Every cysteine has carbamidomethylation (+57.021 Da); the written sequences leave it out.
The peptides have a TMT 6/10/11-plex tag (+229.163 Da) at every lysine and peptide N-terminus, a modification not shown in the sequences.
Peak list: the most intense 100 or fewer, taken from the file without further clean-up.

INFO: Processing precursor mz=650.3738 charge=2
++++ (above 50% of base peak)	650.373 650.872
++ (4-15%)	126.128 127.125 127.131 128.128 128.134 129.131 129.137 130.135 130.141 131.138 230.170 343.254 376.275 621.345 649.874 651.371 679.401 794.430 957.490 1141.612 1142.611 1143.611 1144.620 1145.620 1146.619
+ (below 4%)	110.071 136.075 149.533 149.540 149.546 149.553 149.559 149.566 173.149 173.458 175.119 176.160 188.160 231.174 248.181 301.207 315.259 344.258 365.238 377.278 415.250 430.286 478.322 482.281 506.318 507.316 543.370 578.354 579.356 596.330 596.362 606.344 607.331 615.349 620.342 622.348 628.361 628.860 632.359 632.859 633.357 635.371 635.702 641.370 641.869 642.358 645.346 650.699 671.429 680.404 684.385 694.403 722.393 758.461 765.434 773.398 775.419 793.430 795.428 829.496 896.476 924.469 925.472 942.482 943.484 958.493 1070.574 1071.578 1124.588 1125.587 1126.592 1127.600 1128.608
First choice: LYDTAMK
Confidence: almost certain
Other candidates: none close
Chemical formula: C53[13C]8H100N10[15N]2O16S; Mass error: +1.6 ppm; Intensity explained: 78%; Backbone bonds with an ion: 6 of 6; Observed mass: 1298.733 Da; Order not shown by the fragments: none
Peaks accounted for:
m/z 126.128: reporter ion
m/z 127.125: reporter ion
m/z 127.131: reporter ion
m/z 128.128: reporter ion
m/z 128.134: reporter ion
m/z 129.131: reporter ion
m/z 129.137: reporter ion
m/z 130.135: reporter ion
m/z 130.141: reporter ion
m/z 131.138: reporter ion
m/z 136.075: Imm-Y
m/z 230.170: whole tag
m/z 231.174: whole tag 13C
m/z 315.259: a1
m/z 343.254: b1
m/z 344.258: b1 13C
m/z 376.275: y1
m/z 377.278: y1 13C
m/z 478.322: a2
m/z 506.318: b2
m/z 507.316: y2
m/z 578.354: y3
m/z 579.356: y3 13C
m/z 621.345: b3
m/z 622.348: b3 13C
m/z 641.370: p-H2O²⁺
m/z 641.869: p-H2O²⁺ 13C
m/z 650.373: p²⁺
m/z 650.872: p²⁺ 13C
m/z 651.371: p²⁺ 13C2
m/z 679.401: y4
m/z 680.404: y4 13C
m/z 722.393: b4
m/z 765.434: a5
m/z 775.419: b5-H2O
m/z 793.430: b5
m/z 794.430: y5
m/z 795.428: y5 13C
m/z 896.476: a6
m/z 924.469: b6
m/z 925.472: b6 13C
m/z 957.490: y6
m/z 958.493: y6 13C

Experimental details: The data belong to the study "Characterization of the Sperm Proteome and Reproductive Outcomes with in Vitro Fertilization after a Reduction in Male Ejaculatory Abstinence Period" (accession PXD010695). Organism(s): Homo sapiens. Experimental condition: material: sperm from semen; clinical group: normal. Protease: trypsin. Instrument: Orbitrap Fusion; fragmentation: HCD.